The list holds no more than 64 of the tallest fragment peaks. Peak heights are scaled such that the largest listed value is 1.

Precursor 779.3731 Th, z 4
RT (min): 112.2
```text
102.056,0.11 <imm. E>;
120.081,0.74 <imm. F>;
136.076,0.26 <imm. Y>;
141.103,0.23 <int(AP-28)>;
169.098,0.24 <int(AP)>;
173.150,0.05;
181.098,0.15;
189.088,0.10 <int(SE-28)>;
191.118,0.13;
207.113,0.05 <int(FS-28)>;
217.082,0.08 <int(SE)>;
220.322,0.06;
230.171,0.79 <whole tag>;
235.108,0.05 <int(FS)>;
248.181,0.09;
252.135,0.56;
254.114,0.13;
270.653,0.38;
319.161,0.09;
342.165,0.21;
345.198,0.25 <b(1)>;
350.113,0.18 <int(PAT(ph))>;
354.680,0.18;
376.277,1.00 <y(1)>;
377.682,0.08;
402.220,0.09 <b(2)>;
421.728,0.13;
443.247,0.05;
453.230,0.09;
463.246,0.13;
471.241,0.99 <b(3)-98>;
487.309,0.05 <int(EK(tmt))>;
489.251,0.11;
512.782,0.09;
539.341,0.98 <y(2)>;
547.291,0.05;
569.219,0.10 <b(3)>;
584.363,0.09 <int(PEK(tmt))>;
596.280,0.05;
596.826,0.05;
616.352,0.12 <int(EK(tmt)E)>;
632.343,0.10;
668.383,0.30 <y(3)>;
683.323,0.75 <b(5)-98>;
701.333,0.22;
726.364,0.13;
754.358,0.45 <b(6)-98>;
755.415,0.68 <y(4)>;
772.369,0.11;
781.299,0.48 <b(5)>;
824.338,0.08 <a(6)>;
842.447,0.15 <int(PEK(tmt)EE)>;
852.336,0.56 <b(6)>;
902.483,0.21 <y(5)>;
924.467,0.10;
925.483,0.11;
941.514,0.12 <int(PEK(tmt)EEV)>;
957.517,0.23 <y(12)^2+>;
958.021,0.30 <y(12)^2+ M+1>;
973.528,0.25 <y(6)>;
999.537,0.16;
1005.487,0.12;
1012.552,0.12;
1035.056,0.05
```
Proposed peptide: (tmt)-DGS(ph)PDAPAT(ph)PEK(tmt)EEVAFSEYK(tmt) (0.99)
Modified residues: a TMT 6/10/11-plex tag on the N-terminus, phosphorylation on S3, phosphorylation on T9, a TMT 6/10/11-plex tag on K12 and a TMT 6/10/11-plex tag on K21; Elemental formula: C123[13C]12H209N26[15N]3O50P2; Calculated mass: 3113.4492 Da; Mass error: +4.5 ppm; Cleavages seen: 12 of 20; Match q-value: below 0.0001; Protein: Microtubule-associated protein 2 (Map2, P20357); Position in protein: 1350-1370; Organism: Mus musculus; Measured neutral mass: 3113.463 Da; Stretches of unproven order: P4-D5, P7-T9, P10-V15

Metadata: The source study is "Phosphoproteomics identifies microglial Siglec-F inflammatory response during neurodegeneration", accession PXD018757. The sample is from Mus musculus. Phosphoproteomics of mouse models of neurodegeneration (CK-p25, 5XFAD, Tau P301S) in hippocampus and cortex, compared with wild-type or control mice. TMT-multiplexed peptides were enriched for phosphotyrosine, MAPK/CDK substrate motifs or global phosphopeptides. Conditions of this sample: method: TMT labelled, phosphopeptide enrichment, LC-MS/MS. The protein sample was treated with trypsin for digestion. The experiment used HCD for fragmentation.